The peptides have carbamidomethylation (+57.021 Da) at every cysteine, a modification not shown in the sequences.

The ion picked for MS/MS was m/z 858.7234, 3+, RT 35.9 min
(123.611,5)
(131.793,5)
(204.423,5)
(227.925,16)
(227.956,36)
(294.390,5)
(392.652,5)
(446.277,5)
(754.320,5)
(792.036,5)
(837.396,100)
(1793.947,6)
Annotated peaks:
446.277: y(4)
837.396: y(15)²⁺
754.320: b(12)²⁺
Leading candidate: (pyro)-QM(ox)RELEDRYASEASGYQDSIAR
Confidence in the match: 60%

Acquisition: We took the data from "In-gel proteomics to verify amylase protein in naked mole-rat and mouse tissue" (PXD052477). Species in the dataset: Mus musculus and Heterocephalus glaber. Experimental condition: extract: in-gel tryptic digest. For digestion, trypsin was used. Note that the data were acquired on Orbitrap Exploris 480 with HCD fragmentation.